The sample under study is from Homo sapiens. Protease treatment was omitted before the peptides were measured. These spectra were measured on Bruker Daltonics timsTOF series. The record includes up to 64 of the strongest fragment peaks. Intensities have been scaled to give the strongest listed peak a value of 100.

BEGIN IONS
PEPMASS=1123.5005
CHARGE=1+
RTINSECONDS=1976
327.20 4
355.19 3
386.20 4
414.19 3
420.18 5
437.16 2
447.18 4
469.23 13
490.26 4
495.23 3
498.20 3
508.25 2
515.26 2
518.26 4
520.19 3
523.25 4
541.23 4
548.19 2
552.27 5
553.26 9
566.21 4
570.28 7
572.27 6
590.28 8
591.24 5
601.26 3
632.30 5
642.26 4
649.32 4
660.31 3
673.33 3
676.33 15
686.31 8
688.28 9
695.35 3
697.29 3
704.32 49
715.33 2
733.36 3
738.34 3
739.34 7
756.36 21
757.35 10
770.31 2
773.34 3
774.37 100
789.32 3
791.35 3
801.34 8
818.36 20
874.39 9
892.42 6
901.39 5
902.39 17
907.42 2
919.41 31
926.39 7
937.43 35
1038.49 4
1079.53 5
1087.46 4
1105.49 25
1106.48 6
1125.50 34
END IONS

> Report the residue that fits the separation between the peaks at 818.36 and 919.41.
Spacing 101.05 -> threonine (T), residue mass 101.05.

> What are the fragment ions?
420.18 y3, 774.37 y7, 937.43 y8, 447.18 b4, 591.24 b6, 704.32 b7, 818.36 b8, 919.41 b9, 515.26 y4-18, 756.36 y7-18, 757.35 y7-17, 686.31 b7-18, 801.34 b8-17, 901.39 b9-18, 902.39 b9-17, 676.33 a7, 1105.49 parent-18, 1106.48 parent-17, 386.20 int. GINT, 469.23 int. PSGIN, 570.28 int. PSGINT

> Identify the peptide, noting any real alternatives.
GEYPSGINTW (very high)

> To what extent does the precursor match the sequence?
By calculation the m/z is 1123.5055, which means an error of -4.4 ppm.

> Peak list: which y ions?
y3, y7 and y8.

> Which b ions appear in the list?
b4, b6, b7, b8 and b9.

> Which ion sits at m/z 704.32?
The signal at m/z 704.32 corresponds to b7, namely the first 7 residues (GEYPSGI), charge 1+.